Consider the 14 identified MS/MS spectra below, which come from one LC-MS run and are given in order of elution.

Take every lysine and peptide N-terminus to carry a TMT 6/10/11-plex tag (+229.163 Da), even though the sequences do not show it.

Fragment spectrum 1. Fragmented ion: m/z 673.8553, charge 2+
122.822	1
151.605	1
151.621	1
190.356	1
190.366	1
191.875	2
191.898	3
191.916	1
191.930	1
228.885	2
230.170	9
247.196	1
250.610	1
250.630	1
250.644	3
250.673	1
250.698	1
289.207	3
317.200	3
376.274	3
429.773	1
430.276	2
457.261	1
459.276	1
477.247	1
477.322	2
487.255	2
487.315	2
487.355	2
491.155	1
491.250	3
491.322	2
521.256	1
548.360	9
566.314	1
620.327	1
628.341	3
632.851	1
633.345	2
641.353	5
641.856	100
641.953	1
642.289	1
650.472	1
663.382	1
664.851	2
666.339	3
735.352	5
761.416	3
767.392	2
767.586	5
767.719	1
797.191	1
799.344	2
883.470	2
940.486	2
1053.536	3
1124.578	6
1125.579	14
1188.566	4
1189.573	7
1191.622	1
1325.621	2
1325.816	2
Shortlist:
1. SM(ox)GYDATK (prob. 90%)
Ions assigned:
* 230.17 = cleaved tag
* 289.21 = a1+
* 317.20 = b1+
* 376.27 = y1+
* 457.26 = b3-CH4SO+
* 477.32 = y2+
* 521.26 = b3+
* 548.36 = y3+
* 641.86 = precursor-CH4SO++
* 663.38 = y4+
* 664.85 = precursor-H2O++
* 735.35 = b5-CH4SO+
* 799.34 = b5+
* 883.47 = y6+

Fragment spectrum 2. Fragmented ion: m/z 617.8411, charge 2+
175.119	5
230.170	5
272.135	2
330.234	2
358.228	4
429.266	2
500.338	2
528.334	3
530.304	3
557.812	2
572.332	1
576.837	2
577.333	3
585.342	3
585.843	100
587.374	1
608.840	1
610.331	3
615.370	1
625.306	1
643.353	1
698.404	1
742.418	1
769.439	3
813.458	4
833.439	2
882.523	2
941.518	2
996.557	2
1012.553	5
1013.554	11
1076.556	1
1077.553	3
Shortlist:
1. QAVSM(ox)AINR (prob. 90%)
Ions assigned:
* 175.12 = y1+
* 230.17 = cleaved tag
* 272.14 = y2-NH3+
* 330.23 = a1+
* 358.23 = b1+
* 429.27 = b2+
* 500.34 = a3+
* 528.33 = b3+
* 585.84 = precursor-CH4SO++
* 587.37 = a4+
* 608.84 = precursor-H2O++
* 615.37 = b4+
* 643.35 = y6-CH4SO+
* 698.40 = b5-CH4SO+
* 742.42 = y7-CH4SO+
* 769.44 = b6-CH4SO+
* 813.46 = y8-CH4SO+
* 833.44 = b6+
* 882.52 = b7-CH4SO+

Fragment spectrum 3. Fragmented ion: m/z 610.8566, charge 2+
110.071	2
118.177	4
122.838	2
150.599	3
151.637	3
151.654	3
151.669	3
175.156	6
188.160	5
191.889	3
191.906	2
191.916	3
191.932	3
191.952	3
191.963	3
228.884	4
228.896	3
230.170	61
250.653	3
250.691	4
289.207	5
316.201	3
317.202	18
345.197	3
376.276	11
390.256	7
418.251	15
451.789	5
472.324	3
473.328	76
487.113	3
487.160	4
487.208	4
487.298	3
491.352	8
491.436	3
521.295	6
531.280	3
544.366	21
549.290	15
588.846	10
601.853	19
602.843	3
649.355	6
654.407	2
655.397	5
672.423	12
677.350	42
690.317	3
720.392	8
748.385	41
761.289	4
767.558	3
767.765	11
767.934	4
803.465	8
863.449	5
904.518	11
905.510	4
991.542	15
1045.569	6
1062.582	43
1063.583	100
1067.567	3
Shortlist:
1. STMQAPK (prob. 99%)
Ions assigned:
* 230.17 = cleaved tag
* 289.21 = a1+
* 317.20 = b1+
* 376.28 = y1+
* 390.26 = a2+
* 418.25 = b2+
* 473.33 = y2+
* 521.30 = a3+
* 531.28 = b3-H2O+
* 544.37 = y3+
* 549.29 = b3+
* 601.85 = precursor-H2O++
* 649.36 = a4+
* 655.40 = y4-NH3+
* 672.42 = y4+
* 677.35 = b4+
* 720.39 = a5+
* 748.39 = b5+
* 803.47 = y5+
* 904.52 = y6+

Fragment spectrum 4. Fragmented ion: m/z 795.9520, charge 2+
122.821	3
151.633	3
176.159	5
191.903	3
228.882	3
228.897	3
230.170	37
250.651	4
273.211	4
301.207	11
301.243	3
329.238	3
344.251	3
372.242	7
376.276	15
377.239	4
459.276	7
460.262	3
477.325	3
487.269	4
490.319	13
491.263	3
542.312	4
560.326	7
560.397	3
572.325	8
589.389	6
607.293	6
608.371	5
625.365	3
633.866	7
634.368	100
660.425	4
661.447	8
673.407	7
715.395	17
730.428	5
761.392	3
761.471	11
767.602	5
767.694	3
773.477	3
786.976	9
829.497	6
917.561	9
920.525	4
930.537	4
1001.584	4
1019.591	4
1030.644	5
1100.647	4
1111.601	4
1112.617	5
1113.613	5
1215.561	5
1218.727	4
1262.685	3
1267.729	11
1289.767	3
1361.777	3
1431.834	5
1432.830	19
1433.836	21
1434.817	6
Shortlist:
1. VQDVASSDLAK (prob. 90%)
Ions assigned:
* 230.17 = cleaved tag
* 301.24 = a1+
* 329.24 = b1+
* 376.28 = y1+
* 560.40 = y3+
* 572.33 = b3+
* 920.53 = y7+
* 1001.58 = y8-H2O+
* 1019.59 = y8+
* 1262.69 = y10+
Probably co-isolated: AASTLGVTAVNK (2+, m/z 795.49): b2+ 372.24, b3+ 459.28, y2+ 490.32, b4+ 560.33, y3+ 589.39, y4+ 660.43, b5+ 673.41, b6+ 730.43, y5+ 761.47, b7+ 829.50, y7+ 917.56, y8+ 1030.64, b10+ 1100.65, y10+ 1218.73, y11+ 1289.77

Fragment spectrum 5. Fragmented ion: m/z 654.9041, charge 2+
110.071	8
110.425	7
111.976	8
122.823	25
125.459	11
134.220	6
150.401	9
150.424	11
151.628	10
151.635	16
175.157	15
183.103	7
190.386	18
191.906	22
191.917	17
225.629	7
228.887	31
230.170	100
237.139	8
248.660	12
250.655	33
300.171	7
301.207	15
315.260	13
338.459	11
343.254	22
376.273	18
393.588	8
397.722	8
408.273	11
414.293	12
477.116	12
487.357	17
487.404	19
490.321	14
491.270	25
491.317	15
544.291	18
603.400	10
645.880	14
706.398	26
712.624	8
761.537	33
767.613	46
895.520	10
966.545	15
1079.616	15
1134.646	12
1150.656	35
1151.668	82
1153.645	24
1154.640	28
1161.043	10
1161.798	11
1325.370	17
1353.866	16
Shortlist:
1. LAYEINK (prob. 90%)
Ions assigned:
* 230.17 = cleaved tag
* 315.26 = a1+
* 343.25 = b1+
* 376.27 = y1+
* 414.29 = b2+
* 490.32 = y2+
* 603.40 = y3+
* 706.40 = b4+
* 895.52 = y5+
* 966.55 = y6+

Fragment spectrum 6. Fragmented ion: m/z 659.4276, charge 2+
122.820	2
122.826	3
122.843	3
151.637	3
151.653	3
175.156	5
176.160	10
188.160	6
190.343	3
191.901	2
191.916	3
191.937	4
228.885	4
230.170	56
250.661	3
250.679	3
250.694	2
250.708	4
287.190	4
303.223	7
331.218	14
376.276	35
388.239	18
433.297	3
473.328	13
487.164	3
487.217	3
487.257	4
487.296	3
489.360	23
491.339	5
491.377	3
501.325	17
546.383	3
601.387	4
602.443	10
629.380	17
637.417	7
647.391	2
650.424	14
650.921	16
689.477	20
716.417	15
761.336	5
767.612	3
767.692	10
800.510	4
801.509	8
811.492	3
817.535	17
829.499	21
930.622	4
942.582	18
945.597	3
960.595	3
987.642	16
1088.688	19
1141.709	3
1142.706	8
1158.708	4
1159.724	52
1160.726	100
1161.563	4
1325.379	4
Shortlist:
1. TGIQSILK (prob. 99%)
Ions assigned:
* 230.17 = cleaved tag
* 303.22 = a1+
* 331.22 = b1+
* 376.28 = y1+
* 388.24 = b2+
* 473.33 = a3+
* 489.36 = y2+
* 501.33 = b3+
* 601.39 = a4+
* 602.44 = y3+
* 629.38 = b4+
* 650.42 = precursor-H2O++
* 650.92 = precursor-NH3++
* 689.48 = y4+
* 716.42 = b5+
* 800.51 = y5-NH3+
* 801.51 = a6+
* 811.49 = b6-H2O+
* 817.54 = y5+
* 829.50 = b6+
* 930.62 = y6+
* 942.58 = b7+
* 987.64 = y7+

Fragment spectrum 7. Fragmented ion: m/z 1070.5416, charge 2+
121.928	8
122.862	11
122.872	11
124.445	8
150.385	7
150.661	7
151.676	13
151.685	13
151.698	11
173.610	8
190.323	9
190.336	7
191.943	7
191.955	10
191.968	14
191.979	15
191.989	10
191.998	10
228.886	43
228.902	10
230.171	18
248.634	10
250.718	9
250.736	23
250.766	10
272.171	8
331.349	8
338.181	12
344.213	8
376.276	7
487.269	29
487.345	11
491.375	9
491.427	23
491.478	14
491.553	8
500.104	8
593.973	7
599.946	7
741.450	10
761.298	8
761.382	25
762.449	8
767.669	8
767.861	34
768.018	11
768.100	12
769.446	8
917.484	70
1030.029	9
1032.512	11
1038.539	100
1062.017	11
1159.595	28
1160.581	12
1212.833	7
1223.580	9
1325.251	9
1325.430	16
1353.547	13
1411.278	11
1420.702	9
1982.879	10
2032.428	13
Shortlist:
1. NTQM(ox)IFQDPYASLNPR (prob. 90%)
Ions assigned:
* 230.17 = cleaved tag
* 272.17 = y2+
* 344.21 = b1+
* 917.48 = y8+
* 1032.51 = y9+
* 1038.54 = precursor-CH4SO++
* 1062.02 = precursor-NH3++
* 1159.60 = b8-CH4SO+
* 1160.58 = y10+
* 1223.58 = b8+

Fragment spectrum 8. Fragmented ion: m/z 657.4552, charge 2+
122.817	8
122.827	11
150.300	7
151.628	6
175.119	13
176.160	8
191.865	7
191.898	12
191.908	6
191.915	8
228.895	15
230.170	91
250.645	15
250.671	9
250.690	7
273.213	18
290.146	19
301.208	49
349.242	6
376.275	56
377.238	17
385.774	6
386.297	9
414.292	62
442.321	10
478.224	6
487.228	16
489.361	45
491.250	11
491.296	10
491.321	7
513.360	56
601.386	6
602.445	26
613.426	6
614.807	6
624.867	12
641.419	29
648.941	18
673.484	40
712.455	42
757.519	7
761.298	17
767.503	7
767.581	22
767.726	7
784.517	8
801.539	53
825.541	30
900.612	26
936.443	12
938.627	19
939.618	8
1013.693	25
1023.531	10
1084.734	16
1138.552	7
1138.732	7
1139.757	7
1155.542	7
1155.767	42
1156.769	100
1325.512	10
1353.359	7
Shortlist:
1. ALVQAIIK (prob. 90%)
Ions assigned:
* 230.17 = cleaved tag
* 273.21 = a1+
* 301.21 = b1+
* 376.28 = y1+
* 386.30 = a2+
* 414.29 = b2+
* 489.36 = y2+
* 513.36 = b3+
* 602.45 = y3+
* 613.43 = a4+
* 641.42 = b4+
* 648.94 = precursor-NH3++
* 673.48 = y4+
* 712.46 = b5+
* 784.52 = y5-NH3+
* 801.54 = y5+
* 825.54 = b6+
* 900.61 = y6+
* 938.63 = b7+
* 1013.69 = y7+

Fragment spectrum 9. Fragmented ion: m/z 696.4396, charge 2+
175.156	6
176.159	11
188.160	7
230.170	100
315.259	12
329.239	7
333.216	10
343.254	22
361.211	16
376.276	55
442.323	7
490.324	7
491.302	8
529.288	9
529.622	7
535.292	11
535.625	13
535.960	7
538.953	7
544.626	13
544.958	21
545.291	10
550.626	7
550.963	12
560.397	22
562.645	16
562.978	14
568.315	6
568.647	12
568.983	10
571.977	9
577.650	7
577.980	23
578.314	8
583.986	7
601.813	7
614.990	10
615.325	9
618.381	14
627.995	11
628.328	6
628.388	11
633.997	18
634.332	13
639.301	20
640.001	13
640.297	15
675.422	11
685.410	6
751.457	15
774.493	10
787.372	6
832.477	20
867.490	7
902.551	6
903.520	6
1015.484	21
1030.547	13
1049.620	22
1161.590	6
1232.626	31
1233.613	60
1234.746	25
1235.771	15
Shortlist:
1. IFQVDALK (prob. 99%)
Ions assigned:
* 230.17 = cleaved tag
* 315.26 = a1+
* 343.25 = b1+
* 376.28 = y1+
* 490.32 = b2+
* 560.40 = y3+
* 618.38 = b3+
* 675.42 = y4+
* 774.49 = y5+
* 832.48 = b5+
* 902.55 = y6+
* 903.52 = b6+
* 1049.62 = y7+

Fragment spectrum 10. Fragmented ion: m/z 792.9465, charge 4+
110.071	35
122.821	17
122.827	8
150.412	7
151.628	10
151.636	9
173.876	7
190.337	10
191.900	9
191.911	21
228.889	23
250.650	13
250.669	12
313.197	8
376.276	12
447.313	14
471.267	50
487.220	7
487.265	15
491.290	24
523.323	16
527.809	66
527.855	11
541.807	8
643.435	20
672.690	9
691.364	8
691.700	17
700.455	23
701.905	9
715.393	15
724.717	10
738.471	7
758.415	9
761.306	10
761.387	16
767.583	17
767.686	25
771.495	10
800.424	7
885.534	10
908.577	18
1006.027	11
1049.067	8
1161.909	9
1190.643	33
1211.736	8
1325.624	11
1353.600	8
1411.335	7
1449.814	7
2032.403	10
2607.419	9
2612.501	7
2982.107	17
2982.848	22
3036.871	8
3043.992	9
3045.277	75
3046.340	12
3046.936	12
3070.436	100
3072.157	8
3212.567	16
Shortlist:
1. LNAPIVAHIEDASLM(ox)HGGVINAGPVAK (prob. 99%)
Ions assigned:
* 110.07 = immonium H
* 376.28 = y1+
* 447.31 = y2+
* 523.32 = b8++
* 643.44 = y4+
* 691.36 = b18+++
* 691.70 = b18+++ isotope
* 700.46 = y5+
* 738.47 = b5+
* 771.50 = y6+
* 885.53 = y7+
* 908.58 = b7+
* 1006.03 = y18++
* 1190.64 = b21-H2O++
* 1211.74 = y11+

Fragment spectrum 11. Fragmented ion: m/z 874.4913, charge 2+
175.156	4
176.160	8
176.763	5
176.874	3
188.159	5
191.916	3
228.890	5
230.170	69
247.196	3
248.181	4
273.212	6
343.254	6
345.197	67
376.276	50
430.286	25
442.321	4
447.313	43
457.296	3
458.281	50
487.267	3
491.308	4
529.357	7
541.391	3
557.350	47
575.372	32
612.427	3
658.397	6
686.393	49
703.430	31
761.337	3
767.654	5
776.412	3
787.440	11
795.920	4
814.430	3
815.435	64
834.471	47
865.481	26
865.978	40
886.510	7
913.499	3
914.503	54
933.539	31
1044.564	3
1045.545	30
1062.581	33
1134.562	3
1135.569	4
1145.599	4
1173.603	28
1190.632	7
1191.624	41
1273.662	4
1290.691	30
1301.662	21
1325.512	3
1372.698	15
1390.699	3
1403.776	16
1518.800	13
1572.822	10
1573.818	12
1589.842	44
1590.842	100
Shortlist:
1. DIVEEVMQQAK (prob. 99%)
Ions assigned:
* 230.17 = cleaved tag
* 345.20 = b1+
* 376.28 = y1+
* 430.29 = a2+
* 447.31 = y2+
* 458.28 = b2+
* 529.36 = a3+
* 557.35 = b3+
* 575.37 = y3+
* 658.40 = a4+
* 686.39 = b4+
* 703.43 = y4+
* 787.44 = a5+
* 815.44 = b5+
* 834.47 = y5+
* 865.48 = precursor-H2O++
* 865.98 = precursor-NH3++
* 886.51 = a6+
* 914.50 = b6+
* 933.54 = y6+
* 1044.56 = y7-H2O+
* 1045.55 = b7+
* 1062.58 = y7+
* 1173.60 = b8+
* 1191.62 = y8+
* 1273.66 = y9-NH3+
* 1290.69 = y9+
* 1301.66 = b9+
* 1372.70 = b10+
* 1403.78 = y10+

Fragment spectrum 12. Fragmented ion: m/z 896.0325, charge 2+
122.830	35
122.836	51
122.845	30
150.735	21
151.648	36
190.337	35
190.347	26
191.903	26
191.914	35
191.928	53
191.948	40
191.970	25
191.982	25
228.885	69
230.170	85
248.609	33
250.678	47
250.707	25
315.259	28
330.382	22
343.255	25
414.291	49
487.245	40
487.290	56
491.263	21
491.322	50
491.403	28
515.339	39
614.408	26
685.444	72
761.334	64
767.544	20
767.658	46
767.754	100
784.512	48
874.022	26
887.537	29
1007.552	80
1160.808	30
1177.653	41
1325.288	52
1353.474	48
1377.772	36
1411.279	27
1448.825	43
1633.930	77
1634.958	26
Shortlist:
1. LATVAVPTTILYGSR (prob. 90%)
Ions assigned:
* 230.17 = cleaved tag
* 315.26 = a1+
* 343.26 = b1+
* 414.29 = b2+
* 515.34 = b3+
* 614.41 = b4+
* 685.44 = b5+
* 784.51 = b6+
* 1007.55 = y9+
* 1177.65 = y11+
* 1377.77 = y13+

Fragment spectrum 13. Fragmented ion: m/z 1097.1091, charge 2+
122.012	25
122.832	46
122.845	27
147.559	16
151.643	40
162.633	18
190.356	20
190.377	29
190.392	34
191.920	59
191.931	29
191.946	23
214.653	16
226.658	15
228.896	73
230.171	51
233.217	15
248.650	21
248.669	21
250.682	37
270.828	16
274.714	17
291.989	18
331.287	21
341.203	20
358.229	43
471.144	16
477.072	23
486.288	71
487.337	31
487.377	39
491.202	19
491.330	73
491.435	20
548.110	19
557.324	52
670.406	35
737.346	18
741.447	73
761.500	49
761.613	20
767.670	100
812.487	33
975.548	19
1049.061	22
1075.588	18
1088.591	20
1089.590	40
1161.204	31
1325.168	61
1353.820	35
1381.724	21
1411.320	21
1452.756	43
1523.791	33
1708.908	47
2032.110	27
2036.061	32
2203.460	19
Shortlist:
1. QQAIAAYFNGIATGVGQVR (prob. 90%)
Ions assigned:
* 230.17 = cleaved tag
* 358.23 = b1+
* 486.29 = b2+
* 557.32 = b3+
* 670.41 = b4+
* 741.45 = b5+
* 812.49 = b6+
* 975.55 = b7+
* 1088.59 = precursor-NH3++
* 1381.72 = y13+
* 1452.76 = y14+
* 1523.79 = y15+

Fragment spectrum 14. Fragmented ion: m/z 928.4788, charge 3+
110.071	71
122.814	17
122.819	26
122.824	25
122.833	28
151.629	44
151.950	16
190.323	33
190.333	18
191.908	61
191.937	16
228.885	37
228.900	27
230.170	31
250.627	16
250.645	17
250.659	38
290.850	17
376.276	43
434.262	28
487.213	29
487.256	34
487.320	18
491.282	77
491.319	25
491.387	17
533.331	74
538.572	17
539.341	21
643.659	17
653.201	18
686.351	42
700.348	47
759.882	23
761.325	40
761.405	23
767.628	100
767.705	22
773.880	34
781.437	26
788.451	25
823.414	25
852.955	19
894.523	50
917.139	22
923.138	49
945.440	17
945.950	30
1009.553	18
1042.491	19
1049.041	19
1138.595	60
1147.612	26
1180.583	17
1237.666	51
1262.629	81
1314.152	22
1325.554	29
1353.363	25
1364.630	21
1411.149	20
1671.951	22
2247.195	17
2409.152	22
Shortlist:
1. GFVPASMVEDHFVEDLNQYK (prob. 99%)
Ions assigned:
* 110.07 = immonium H
* 230.17 = cleaved tag
* 376.28 = y1+
* 434.26 = b2+
* 533.33 = b3+
* 539.34 = y2+
* 700.35 = b11++
* 761.41 = y10++
* 773.88 = b12++
* 781.44 = y4+
* 788.45 = b6+
* 823.41 = b13++
* 894.52 = y5+
* 945.44 = b15++
* 945.95 = b15++ isotope
* 1009.55 = y6+
* 1138.60 = y7+
* 1147.61 = b9+
* 1237.67 = y8+
* 1262.63 = b10+

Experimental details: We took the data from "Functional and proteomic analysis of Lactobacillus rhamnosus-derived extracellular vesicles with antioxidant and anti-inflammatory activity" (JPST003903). Taxonomy: Lacticaseibacillus rhamnosus. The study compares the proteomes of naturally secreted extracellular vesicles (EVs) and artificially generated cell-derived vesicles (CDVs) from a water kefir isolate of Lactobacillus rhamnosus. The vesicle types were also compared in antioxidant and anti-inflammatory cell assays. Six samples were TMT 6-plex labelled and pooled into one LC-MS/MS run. Vesicles lysed in 8 M urea, reduced with DTT, alkylated with iodoacetamide, trypsin digested, C18 desalted, TMT 6-plex labelled and pooled; nano-LC on PepMap C18 50 cm, 180 min gradient, Orbitrap Exploris 480. Experimental condition: strain: BS-Pro-8 (KCTC 15876BP); material: bacterial vesicles (extracellular vesicles and cell-derived vesicles, pooled); method: TMT 6-plex, nano-LC C18, Orbitrap Exploris 480; tmt channels: extracellular vesicles and cell-derived vesicles. Enzymatic digestion was performed using trypsin. Spectra were acquired by HCD fragmentation.